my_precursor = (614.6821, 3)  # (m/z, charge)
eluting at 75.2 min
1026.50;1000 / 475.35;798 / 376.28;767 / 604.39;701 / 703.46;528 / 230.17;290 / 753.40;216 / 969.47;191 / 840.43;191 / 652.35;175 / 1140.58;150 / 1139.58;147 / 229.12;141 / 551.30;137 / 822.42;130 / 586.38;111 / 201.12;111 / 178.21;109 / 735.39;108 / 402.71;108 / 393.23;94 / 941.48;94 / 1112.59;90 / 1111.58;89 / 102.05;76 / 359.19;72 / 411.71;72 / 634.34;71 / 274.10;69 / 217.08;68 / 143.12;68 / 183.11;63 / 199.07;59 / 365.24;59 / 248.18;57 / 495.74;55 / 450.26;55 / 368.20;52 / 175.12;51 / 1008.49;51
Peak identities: {"102.05": "E immonium", "199.07": "internal SE-H2O", "201.12": "internal VE-CO", "217.08": "internal SE", "229.12": "internal VE", "230.17": "intact tag", "274.10": "internal SEG", "365.24": "a1", "376.28": "y1", "393.23": "b1", "450.26": "b2", "475.35": "y2", "551.30": "b3", "586.38": "y3-H2O", "604.39": "y3", "634.34": "b4-H2O", "652.35": "b4", "703.46": "y4", "735.39": "b5-H2O", "753.40": "b5", "822.42": "b6-H2O", "840.43": "b6", "941.48": "a7", "969.47": "b7", "1008.49": "b8-H2O", "1026.50": "b8", "1111.58": "a9", "1112.59": "a9 iso1", "1139.58": "b9", "1140.58": "b9 iso1"}
Potential peptides:
#1 (+229.16)-YGTTTSEGIVEVK(+229.16) (confidence 0.99)
Formula: C76[13C]8H138N16[15N]2O27 | Calculated monoisotopic mass: 1841.0188 Da | Error: +3.1 ppm | Cleavages seen: 12 of 12 | From protein: Acrosin (CFI, A0ABI7ZBP8) | Protein's organism: Felis catus | Order taken from the database: none

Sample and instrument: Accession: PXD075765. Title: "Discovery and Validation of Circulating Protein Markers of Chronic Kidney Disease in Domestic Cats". The sample material stems from Felis catus. Proteins were digested with trypsin. Measurements were performed with Orbitrap Fusion Lumos as the instrument.